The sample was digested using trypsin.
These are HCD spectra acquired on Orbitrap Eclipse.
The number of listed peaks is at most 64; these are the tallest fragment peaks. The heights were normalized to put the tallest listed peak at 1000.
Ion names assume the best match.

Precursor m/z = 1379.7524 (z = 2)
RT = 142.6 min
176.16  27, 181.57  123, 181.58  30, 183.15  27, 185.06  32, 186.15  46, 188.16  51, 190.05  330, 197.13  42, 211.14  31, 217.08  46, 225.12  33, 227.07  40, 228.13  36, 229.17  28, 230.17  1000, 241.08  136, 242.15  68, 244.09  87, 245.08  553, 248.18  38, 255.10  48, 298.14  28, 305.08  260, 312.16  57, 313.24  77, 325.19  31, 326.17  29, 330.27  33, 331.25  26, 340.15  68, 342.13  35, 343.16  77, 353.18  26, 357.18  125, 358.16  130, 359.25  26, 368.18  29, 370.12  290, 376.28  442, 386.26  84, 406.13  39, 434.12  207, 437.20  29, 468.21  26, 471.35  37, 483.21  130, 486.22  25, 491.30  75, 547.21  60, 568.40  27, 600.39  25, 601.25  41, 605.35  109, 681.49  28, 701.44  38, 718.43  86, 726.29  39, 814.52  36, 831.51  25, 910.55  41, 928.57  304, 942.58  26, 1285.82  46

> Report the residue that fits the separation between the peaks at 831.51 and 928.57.
Spacing 97.06 -> proline (P), residue mass 97.05.

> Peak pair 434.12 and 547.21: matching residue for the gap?
It works out to 113.09, which fits leucine or isoleucine (L/I) (residue mass 113.08).

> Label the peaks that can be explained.
376.28 [y1] | 491.30 [y2] | 605.35 [y3] | 718.43 [y4] | 831.51 [y5] | 928.57 [y6] | 1285.82 [y7] | 190.05 [b1] | 305.08 [b2] | 434.12 [b3] | 547.21 [b4] | 359.25 [y1-NH3] | 910.55 [y6-H2O] | 241.08 [b2-CH4SO] | 370.12 [b3-CH4SO] | 483.21 [b4-CH4SO] | 726.29 [b6-CH4SO] | 406.13 [a3] | 340.15 [int. DEL-H2O] | 343.16 [int. QDV] | 357.18 [int. LQD] | 358.16 [int. DEL] | 486.22 [int. DELQ] | 568.40 [int. IK(+229.16)P] | 600.39 [int. EIK(+229.16)] | 681.49 [int. IK(+229.16)PL] | 701.44 [int. TEIK(+229.16)] | 230.17 [tag ion]

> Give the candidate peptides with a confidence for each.
#1 (+42.01)-M(+15.99)DELQDVQLTEIK(+229.16)PLLNDK(+229.16) (confidence 99%)

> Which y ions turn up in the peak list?
y1, y2, y3, y4, y5, y6 and y7.

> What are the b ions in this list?
b1, b2, b3 and b4.